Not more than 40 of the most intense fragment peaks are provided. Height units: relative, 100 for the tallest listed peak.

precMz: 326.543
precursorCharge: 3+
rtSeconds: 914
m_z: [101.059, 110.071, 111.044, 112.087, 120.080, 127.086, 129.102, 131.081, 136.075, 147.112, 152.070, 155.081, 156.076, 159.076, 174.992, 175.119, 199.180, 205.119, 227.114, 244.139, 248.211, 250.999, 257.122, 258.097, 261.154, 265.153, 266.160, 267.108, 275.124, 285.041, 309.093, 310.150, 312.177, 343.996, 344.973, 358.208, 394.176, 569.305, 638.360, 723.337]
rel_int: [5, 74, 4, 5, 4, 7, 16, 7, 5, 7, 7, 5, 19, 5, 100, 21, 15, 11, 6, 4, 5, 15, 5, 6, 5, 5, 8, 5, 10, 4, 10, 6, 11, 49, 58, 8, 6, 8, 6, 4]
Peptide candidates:
- ILIEHKPK: 0.90
Modifications: none; Calculated monoisotopic mass: 976.6070 Da; Intensity explained: 21%; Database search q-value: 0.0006; Order taken from the database: E4-P7
Annotated peaks: [(110.071, "immonium H"), (129.102, "y1-H2O"), (147.112, "y1"), (199.180, "a2"), (638.360, "y5")]

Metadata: The sample is from Arabidopsis thaliana. Immunoprecipitated proteins on beads denatured in GdmCl, filter-aided trypsin digestion, C18 StageTip desalting; nanoLC C18 90 min gradient, Orbitrap data-dependent top-20 HCD MS/MS. Digestion of the proteins employed trypsin. Acquisition: HCD on Q Exactive HF-X.